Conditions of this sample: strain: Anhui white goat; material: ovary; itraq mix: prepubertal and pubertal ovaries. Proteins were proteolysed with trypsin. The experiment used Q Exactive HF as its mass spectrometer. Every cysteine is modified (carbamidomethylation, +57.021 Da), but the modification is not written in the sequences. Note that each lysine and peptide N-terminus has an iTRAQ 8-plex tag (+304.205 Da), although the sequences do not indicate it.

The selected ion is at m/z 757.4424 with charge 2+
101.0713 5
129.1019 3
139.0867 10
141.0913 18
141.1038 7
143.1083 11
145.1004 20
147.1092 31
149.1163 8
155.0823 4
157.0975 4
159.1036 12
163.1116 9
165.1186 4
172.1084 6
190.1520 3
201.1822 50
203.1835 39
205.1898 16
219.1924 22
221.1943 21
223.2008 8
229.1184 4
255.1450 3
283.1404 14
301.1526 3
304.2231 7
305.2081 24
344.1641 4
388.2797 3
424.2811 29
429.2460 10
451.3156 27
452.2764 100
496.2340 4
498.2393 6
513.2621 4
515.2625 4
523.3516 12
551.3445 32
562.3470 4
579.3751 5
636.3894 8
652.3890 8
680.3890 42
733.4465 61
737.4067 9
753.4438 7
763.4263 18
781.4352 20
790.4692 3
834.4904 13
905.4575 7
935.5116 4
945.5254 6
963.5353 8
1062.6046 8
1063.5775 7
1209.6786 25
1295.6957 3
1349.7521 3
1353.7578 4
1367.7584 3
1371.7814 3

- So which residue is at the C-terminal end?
  Lysine, K.

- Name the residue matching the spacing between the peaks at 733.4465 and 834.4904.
  Taking the difference yields 101.0439, in agreement with threonine (T), residue mass 101.0477.

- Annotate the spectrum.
  101.0713 → imm Q
155.0823 → PG internal
229.1184 → VE internal
283.1404 → PGQ internal
305.2081 → tag ion
424.2811 → a1
451.3156 → y1
452.2764 → b1
523.3516 → a2
551.3445 → b2
562.3470 → y2-NH3
579.3751 → y2
636.3894 → y3
652.3890 → a3
680.3890 → b3
733.4465 → y4
753.4438 → a4
763.4263 → b4-H2O
781.4352 → b4
834.4904 → y5
935.5116 → b6
945.5254 → y6-H2O
963.5353 → y6
1062.6046 → y7
1063.5775 → b7

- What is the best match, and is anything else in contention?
  FVETPGQK - 0.99

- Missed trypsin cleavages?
  None were missed.

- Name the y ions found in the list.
  y1, y2, y3, y4, y5, y6 and y7.

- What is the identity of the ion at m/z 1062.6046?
  The ion y7 gives the peak at m/z 1062.6046; it corresponds to the last 7 residues (VETPGQK), charge 1+.